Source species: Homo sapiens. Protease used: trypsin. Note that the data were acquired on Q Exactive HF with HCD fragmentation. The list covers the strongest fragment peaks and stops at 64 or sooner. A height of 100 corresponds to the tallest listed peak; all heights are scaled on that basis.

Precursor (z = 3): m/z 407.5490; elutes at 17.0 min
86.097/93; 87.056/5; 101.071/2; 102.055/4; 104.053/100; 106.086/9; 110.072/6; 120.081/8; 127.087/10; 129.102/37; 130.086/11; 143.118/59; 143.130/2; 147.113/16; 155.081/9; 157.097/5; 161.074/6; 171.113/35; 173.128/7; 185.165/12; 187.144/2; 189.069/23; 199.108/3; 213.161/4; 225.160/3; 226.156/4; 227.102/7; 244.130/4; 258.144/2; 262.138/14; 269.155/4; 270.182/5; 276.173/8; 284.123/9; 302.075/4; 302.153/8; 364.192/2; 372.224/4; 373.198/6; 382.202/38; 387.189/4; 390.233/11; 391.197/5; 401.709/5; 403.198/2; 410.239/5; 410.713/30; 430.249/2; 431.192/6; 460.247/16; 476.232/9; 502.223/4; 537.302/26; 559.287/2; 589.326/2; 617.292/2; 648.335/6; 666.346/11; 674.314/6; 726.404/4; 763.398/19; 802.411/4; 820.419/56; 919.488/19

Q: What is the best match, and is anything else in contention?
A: MGIVGPEFKDK - 0.99

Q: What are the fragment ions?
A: immonium M 104.053, immonium L/I 86.097, int. GI-CO 143.118, y7 820.419, y6²⁺ 382.202, y1-H2O 129.102, int. GI 171.113, y7²⁺ 410.713, y4 537.302, b2 189.069, y8 919.488, y6 763.398, y1 147.113, y8²⁺ 460.247, y2 262.138, int. IV-CO 185.165, y3 390.233, y5 666.346, y1-NH3 130.086, int. GP-CO 127.087, int. GP 155.081, int. GPE 284.123, immonium F 120.081, b3 302.153, int. PE 227.102, a2 161.074, y6-H2O²⁺ 373.198, y5-H2O 648.335, int. GPEF 431.192, y7-H2O²⁺ 401.709, int. VG 157.097, int. FKD 391.197, int. GIV 270.182, y7-H2O 802.411, y3-H2O 372.224, y2-H2O 244.130, immonium E 102.055, y4²⁺ 269.155, int. IV 213.161, int. PE-CO 199.108, int. PEFKD 617.292

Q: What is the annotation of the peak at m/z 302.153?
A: You are looking at b3 at m/z 302.153, which corresponds to the first 3 residues (MGI), charge 1+.

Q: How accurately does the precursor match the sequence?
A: Calculation gives m/z 407.5496, hence an error of -1.6 ppm.